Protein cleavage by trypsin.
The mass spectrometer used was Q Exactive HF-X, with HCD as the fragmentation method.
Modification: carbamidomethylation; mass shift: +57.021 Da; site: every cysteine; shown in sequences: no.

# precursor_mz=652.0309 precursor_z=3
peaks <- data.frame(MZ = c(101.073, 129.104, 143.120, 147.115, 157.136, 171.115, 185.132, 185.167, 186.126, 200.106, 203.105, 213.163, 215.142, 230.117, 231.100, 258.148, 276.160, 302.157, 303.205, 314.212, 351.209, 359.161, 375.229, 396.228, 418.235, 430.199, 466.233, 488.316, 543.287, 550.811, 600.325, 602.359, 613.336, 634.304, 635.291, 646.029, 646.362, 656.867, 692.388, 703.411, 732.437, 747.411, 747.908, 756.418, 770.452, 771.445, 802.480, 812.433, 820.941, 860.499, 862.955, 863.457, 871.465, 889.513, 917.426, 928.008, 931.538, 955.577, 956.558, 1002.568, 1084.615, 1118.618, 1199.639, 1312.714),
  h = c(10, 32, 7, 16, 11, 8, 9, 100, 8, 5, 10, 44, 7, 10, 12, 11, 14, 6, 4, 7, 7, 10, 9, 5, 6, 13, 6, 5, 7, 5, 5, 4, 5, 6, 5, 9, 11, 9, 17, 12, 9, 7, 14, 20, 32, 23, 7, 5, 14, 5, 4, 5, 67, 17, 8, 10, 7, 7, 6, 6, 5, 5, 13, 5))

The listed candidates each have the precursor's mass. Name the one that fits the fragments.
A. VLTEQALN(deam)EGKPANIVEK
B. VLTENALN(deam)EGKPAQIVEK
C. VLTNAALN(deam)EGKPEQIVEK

Answer: A
Per candidate, the matched b and y ions number 17 for A, 10 for B and 9 for C.

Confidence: 98%
Explained peaks:
m/z 101.073: Imm-Q
m/z 129.104: y1-H2O
m/z 147.115: y1
m/z 157.136: AL-CO internal
m/z 185.132: AL internal
m/z 185.167: a2
m/z 186.126: GK internal
m/z 200.106: QA internal
m/z 203.105: TE-CO internal
m/z 213.163: b2
m/z 215.142: LT internal
m/z 231.100: TE internal
m/z 258.148: y2-H2O
m/z 276.160: y2
m/z 314.212: b3
m/z 359.161: TEQ internal
m/z 375.229: y3
m/z 396.228: PANI internal
m/z 430.199: TEQA internal
m/z 488.316: y4
m/z 600.325: y11(2+)
m/z 602.359: y5
m/z 646.029: precursor-H2O(3+)
m/z 646.362: precursor-H2O(3+)+i
m/z 656.867: y12(2+)
m/z 692.388: y13(2+)
m/z 747.411: y14-H2O(2+)
m/z 747.908: y14-NH3(2+)
m/z 756.418: y14(2+)
m/z 770.452: y7
m/z 812.433: y15-NH3(2+)
m/z 820.941: y15(2+)
m/z 862.955: y16-NH3(2+)
m/z 863.457: y16-NH3(2+)+i
m/z 871.465: y16(2+)
m/z 928.008: y17(2+)
m/z 955.577: y9
m/z 1084.615: y10
m/z 1199.639: y11